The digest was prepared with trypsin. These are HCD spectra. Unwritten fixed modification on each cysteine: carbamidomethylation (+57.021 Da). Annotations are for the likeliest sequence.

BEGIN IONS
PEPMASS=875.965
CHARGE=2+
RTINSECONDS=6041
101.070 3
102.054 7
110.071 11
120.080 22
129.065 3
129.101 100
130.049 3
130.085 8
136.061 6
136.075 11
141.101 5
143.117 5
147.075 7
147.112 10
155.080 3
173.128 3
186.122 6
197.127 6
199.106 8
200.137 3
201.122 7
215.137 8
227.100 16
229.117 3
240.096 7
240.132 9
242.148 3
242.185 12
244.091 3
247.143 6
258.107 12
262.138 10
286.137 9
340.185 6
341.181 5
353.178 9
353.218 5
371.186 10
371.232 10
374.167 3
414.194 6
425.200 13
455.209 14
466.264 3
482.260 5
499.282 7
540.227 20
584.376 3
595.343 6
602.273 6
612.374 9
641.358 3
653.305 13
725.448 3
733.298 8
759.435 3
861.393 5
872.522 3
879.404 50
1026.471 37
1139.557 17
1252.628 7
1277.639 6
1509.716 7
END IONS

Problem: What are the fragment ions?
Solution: y1+ +K at 147.112; y2+ +D at 262.138; y3+ +Y at 425.200; y4+ +D at 540.227; y5+ +I at 653.305; y7+ +PE at 879.404; y8+ +F at 1026.471; y9+ +I at 1139.557; y10+ +L at 1252.628; b2+ +IK at 242.185; b4+ +EQ at 499.282; b5+ +L at 612.374; b6+ +I at 725.448; b7+ +F at 872.522; y1-H2O+ at 129.101; y1-NH3+ at 130.085; y7-H2O+ at 861.393; b3-H2O+ at 353.218; b4-NH3+ at 482.260; b5-NH3+ at 595.343; a5+ at 584.376; PE-CO internal at 199.106; ID-CO internal at 201.122; PE internal at 227.100; ID internal at 229.117; EQ-H2O internal at 240.096; QL internal at 242.148; EQ internal at 258.107; PEI internal at 340.185; FPE internal at 374.167; PEID internal at 455.209; PEIDYD internal at 733.298; imm(Q) at 101.070; imm(E) at 102.054; imm(F) at 120.080; imm(Y) at 136.075

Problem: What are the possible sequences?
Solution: IKEQLIFPEIDYDK (very strong)

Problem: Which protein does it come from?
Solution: Large ribosomal subunit protein uL5 (rplE, P12877), residues 132 to 145.